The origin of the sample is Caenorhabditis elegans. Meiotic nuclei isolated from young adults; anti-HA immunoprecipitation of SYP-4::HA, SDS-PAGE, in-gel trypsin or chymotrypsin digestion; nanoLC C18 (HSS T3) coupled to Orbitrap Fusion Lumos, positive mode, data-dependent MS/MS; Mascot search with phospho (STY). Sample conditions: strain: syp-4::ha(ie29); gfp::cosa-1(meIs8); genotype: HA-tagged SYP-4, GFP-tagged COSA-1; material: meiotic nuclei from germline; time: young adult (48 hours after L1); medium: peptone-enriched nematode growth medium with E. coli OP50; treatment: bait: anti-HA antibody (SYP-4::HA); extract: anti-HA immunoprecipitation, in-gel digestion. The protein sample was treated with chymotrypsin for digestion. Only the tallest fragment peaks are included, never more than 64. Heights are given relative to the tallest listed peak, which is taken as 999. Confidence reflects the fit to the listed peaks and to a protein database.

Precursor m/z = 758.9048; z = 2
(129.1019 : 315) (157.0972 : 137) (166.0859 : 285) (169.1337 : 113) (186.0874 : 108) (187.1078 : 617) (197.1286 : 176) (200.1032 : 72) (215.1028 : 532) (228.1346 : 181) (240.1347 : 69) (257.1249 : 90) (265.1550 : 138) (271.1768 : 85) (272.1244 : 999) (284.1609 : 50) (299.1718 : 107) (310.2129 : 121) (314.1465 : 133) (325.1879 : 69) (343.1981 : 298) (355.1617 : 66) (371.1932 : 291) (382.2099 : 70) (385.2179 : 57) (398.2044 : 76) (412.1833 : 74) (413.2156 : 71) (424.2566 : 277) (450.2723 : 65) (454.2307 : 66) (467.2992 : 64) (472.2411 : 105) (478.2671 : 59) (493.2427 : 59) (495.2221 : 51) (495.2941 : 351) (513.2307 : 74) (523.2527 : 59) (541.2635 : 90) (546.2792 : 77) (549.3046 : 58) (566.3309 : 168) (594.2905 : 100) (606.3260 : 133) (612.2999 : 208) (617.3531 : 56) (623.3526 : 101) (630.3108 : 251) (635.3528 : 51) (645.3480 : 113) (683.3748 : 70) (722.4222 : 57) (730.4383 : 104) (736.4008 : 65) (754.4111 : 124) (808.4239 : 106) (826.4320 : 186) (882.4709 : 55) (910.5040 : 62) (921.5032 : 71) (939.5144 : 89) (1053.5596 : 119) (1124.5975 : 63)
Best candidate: DVGVTSAPVINAAGVF [99%]
Modifications: none
Elemental formula: C68H109N17O22
Explained intensity: 75%
Bonds covered: 11 of 15
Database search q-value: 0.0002
Organism: Caenorhabditis elegans
Observed mass: 1515.795 Da
Interpreted peaks:
* 166.0859 = y1
* 265.1550 = y2
* 215.1028 = b2
* 272.1244 = b3
* 371.1932 = b4
* 472.2411 = b5
* 630.3108 = b7
* 826.4320 = b9
* 939.5144 = b10
* 1053.5596 = b11
* 1124.5975 = b12
* 454.2307 = b5-18
* 541.2635 = b6-18
* 612.2999 = b7-18
* 808.4239 = b9-18
* 921.5032 = b10-18
* 187.1078 = a2
* 343.1981 = a4
* 129.1019 = VG-28 internal
* 157.0972 = VG internal
* 169.1337 = PV-28 internal
* 186.0874 = NA internal
* 197.1286 = PV internal
* 200.1032 = AAG internal
* 228.1346 = IN internal
* 257.1249 = NAA internal
* 299.1718 = INA internal
* 310.2129 = PVI internal
* 314.1465 = NAAG internal
* 424.2566 = PVIN internal
* 495.2941 = PVINA internal
* 566.3309 = PVINAA internal